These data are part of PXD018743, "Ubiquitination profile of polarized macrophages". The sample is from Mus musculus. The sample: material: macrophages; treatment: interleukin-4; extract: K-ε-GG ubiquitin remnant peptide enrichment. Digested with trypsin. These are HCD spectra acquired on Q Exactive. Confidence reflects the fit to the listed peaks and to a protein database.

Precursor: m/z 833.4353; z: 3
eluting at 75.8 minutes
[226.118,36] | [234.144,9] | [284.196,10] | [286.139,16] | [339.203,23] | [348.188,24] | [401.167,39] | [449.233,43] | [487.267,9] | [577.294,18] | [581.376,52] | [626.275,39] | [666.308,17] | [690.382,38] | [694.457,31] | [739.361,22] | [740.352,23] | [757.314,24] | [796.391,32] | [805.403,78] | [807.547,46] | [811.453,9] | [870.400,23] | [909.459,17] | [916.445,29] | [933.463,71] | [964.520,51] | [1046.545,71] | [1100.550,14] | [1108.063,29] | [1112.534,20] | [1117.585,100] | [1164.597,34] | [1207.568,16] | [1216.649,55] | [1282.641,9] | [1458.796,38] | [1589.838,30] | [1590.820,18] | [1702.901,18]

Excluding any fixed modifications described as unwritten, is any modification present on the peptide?
Yes, the peptide is modified: a diglycine remnant of ubiquitin on K11.

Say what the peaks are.
m/z 234.144: y2
m/z 348.188: y3
m/z 449.233: y4
m/z 577.294: y5
m/z 690.382: y6
m/z 805.403: y7
m/z 933.463: y8
m/z 1046.545: y9
m/z 1117.585: y10
m/z 1216.649: y11
m/z 1458.796: y12
m/z 1589.838: y13
m/z 1702.901: y14
m/z 964.520: y16++
m/z 1108.063: y19++
m/z 1164.597: y20++
m/z 284.196: b3
m/z 796.391: b8
m/z 909.459: b9
m/z 1282.641: b11
m/z 916.445: y8-NH3
m/z 1100.550: y10-NH3
m/z 226.118: internal PQ
m/z 286.139: internal LGD
m/z 339.203: internal PQL
m/z 401.167: internal LGDD
m/z 487.267: internal LMK[GG]
m/z 811.453: internal PQLMK[GG]V

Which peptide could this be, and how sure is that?
1. AVLGDDPQLMK[GG]VALQDLQTNSK: very high, 99%

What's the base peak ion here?
The peak at m/z 1117.585 is assigned to y10, which represents the last 10 residues (ALQDLQTNSK), charge 1+.